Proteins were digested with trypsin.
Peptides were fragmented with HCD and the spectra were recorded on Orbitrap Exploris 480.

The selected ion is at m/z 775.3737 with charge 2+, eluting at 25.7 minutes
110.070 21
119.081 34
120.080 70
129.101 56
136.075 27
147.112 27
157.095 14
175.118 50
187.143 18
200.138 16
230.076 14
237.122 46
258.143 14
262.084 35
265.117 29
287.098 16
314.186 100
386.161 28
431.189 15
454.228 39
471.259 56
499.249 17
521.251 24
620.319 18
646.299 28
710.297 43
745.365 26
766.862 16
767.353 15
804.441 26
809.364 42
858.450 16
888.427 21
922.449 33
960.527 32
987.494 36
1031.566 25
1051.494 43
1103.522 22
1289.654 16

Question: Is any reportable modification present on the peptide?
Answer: Yes, the peptide is modified: oxidation on M10.

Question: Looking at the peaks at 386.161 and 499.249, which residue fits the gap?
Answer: A residue mass of 113.084, that of leucine or isoleucine (L/I), matches the observed gap of 113.088.

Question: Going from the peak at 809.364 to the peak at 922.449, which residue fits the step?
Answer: The two peaks differ by 113.085; this matches leucine or isoleucine (L/I), residue mass 113.084.

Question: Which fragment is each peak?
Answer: 147.112 y1, 710.297 y6, 809.364 y7, 922.449 y8, 1051.494 y9, 157.095 b2, 386.161 b4, 499.249 b5, 258.143 y2-18, 646.299 y6-64, 745.365 y7-64, 858.450 y8-64, 987.494 y9-64, 129.101 a2, 766.862 precursor-17^2, 287.098 internal GDN

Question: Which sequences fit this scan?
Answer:
1. VGDNIEIVGM[Oxidation]TEEK 99%

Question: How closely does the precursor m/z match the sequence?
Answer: Referenced to the computed m/z of 775.3743, the error is -0.8 ppm.

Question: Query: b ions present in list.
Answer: b2, b4 and b5.